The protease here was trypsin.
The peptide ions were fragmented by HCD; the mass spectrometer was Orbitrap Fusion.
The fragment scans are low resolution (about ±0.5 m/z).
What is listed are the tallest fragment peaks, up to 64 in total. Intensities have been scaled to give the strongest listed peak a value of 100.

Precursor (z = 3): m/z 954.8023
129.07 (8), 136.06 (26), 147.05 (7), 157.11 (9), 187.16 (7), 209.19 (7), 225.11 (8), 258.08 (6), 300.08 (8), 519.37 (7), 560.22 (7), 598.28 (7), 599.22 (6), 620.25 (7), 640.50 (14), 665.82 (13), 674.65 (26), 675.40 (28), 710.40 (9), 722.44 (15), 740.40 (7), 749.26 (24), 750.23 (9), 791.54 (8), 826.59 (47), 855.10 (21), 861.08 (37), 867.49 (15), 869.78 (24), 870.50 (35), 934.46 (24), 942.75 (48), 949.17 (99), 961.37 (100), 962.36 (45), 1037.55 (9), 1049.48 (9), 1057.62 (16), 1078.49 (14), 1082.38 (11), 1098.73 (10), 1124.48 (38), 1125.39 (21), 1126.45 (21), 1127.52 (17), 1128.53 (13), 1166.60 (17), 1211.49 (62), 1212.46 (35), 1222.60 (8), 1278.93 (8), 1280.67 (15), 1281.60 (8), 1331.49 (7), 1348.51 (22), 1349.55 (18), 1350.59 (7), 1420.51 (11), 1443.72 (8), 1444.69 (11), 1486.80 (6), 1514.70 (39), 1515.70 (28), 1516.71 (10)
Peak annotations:
ion	m/z
y6	620.25
y7 +E	749.26
y9 +PD	961.37
y10 +Y	1124.48
y11 +S	1211.49
y12 +H	1348.51
y12++	674.65
y13++ +A	710.40
y23+++	855.10
b3 +ALD	300.08
b8	867.49
b10 +GL	1037.55
b10++	519.37
b11 +E	1166.60
b12 +N	1280.67
b13 +Y	1443.72
b13++	722.44
b14 +A	1514.70
b15++ +H	826.59
b16++ +S	869.78
b19++ +YPD	1057.62
b22++ +ELS	1222.60
b24++ +GG	1278.93
y12-NH3	1331.49
b16-H2O++	861.08
a2	157.11
a7	740.40
Y immonium	136.06
y7 13C	750.23
y9 13C	962.36
y10 13C	1125.39
y11 13C	1212.46
b12 13C	1281.60
y12 13C	1349.55
b14 13C	1515.70
Suggested sequence: ALDALRQVGLENYAHSYPDELSGGMR
Estimated confidence: 0.99
Mods: none; Chemical formula: C123H192N36O41S; Precursor error: +2.9 ppm; Share of listed intensity explained: 63%; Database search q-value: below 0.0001; Observed mass: 2861.385 Da; Order taken from the database: A1-D3, A4-V8, G9-L10, P18-D19, L21-S22, M25-R26